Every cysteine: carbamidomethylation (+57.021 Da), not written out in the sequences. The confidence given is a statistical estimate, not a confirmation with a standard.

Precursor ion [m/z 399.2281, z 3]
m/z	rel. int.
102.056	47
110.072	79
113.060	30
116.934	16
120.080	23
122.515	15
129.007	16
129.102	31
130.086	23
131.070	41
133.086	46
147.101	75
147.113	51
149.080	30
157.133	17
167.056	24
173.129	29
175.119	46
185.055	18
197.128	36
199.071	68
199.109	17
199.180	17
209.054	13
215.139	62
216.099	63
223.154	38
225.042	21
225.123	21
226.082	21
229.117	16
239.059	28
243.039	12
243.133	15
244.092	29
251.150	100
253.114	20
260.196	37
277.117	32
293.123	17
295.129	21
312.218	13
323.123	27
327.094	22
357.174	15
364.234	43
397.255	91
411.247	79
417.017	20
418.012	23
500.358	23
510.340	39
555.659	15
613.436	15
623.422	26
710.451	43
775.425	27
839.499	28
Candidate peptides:
1) NEIESLLHIK, 99%
Modifications: none; Precursor mass error: +1.4 ppm; Taxon: Chlamydomonas reinhardtii; Precursor neutral mass: 1194.662 Da; Order taken from the database: N1-E2
Ions assigned: {"102.06": "immonium E", "110.07": "immonium H", "129.10": "y1-H2O", "130.09": "y1-NH3", "147.11": "y1", "216.10": "a2", "226.08": "b2-H2O", "244.09": "b2", "260.20": "y2", "312.22": "y5 2+", "357.17": "b3", "364.23": "internal LLH", "397.26": "y3", "411.25": "y7-H2O 2+", "510.34": "y4", "623.42": "y5", "710.45": "y6", "839.50": "y7"}

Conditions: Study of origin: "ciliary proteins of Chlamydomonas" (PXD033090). Sample species: Chlamydomonas reinhardtii. The sample: strain: 21gr (CC-1690, mt+); genotype: wild type; material: cilia. The proteins had been digested by trypsin. Data were collected with HCD fragmentation on Q Exactive HF.